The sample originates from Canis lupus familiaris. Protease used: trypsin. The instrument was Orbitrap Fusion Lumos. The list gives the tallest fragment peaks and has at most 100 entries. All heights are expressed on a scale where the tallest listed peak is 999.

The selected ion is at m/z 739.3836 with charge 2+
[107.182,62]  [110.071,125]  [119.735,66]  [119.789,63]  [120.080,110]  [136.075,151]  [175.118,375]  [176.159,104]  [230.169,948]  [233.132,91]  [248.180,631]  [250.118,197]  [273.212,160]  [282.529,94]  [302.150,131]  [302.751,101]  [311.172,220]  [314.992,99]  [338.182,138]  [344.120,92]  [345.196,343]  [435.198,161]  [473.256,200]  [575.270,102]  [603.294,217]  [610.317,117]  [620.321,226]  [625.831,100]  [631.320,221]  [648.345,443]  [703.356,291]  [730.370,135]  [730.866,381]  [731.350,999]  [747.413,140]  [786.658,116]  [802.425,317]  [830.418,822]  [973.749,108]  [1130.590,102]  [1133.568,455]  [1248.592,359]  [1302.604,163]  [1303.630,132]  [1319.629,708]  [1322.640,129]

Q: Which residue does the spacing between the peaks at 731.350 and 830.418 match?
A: That is a gap of 99.068, so it matches valine (V) (residue mass 99.068).

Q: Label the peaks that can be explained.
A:
| m/z | ion |
|---|---|
| 175.118 | y1 +R |
| 338.182 | y2 +Y |
| 648.345 | y5 +PVN |
| 747.413 | y6 +V |
| 1133.568 | y10 |
| 345.196 | b1 +[TMT6plex]-D |
| 603.294 | b4 +GSN |
| 731.350 | b5 +Q |
| 830.418 | b6 +V |
| 435.198 | y3-NH3 |
| 631.320 | y5-NH3 |
| 703.356 | a5 |
| 802.425 | a6 |
| 730.370 | p-H2O++ |
| 730.866 | p-NH3++ |
| 311.172 | internal-PVN |
| 136.075 | imm Y |
| 230.169 | tag ion |

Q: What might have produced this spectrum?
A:
- [TMT6plex]-DGSNQVPVNYR, very high, 99%

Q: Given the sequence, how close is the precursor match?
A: The error is +0.2 ppm, given a calculated m/z of 739.3835.